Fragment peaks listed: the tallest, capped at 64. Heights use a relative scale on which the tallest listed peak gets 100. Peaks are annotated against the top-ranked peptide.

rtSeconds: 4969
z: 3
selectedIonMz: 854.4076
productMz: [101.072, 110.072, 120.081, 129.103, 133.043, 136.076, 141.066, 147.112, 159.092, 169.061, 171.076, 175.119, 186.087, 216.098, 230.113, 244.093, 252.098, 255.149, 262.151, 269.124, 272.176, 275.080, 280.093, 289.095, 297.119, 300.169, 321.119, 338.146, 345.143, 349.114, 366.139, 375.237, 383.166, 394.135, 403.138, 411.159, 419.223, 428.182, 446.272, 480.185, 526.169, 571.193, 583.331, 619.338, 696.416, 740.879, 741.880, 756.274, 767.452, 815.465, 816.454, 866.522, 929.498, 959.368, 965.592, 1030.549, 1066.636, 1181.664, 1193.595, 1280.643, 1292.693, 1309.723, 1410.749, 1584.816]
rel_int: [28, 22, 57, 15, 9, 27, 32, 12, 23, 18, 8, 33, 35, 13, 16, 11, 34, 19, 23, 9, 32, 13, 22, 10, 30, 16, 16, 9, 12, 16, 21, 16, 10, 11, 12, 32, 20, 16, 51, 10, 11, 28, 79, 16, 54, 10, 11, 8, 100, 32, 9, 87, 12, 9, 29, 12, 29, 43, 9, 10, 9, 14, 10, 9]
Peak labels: y1 at 175.119, y2 at 262.151, y3 at 375.237, y4 at 446.272, y5 at 583.331, y6 at 696.416, y7 at 767.452, y8 at 866.522, y9 at 965.592, y10 at 1066.636, y11 at 1181.664, y12 at 1309.723, b1 at 186.087, y12-NH3 at 1292.693, b2-NH3 at 297.119, b3-NH3 at 411.159, b4-NH3 at 571.193, b6-NH3 at 756.274, internal QD-CO at 216.098, internal TQ at 230.113, internal QD at 244.093, internal NC(cam) at 275.080, internal C(cam)Q at 289.095, internal TQD at 345.143, internal QNC(cam) at 403.138, imm Q at 101.072, imm H at 110.072, imm F at 120.081, imm C(cam) at 133.043
ID: (cam)-QQNC(cam)QGGFSSTQDTVVALHALSR
Chance of being right: 0.75

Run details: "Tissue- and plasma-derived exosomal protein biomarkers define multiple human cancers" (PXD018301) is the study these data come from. The study's record names Homo sapiens and Mus musculus. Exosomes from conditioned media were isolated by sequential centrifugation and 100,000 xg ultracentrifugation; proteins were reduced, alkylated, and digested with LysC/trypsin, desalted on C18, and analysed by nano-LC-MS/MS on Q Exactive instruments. Experimental condition: strain: Pan02 (pancreatic cancer cell line); material: exosomes from cell culture supernatant; extract: sequential ultracentrifugation, tryptic digest. Protein cleavage by trypsin. The experiment used HCD for fragmentation.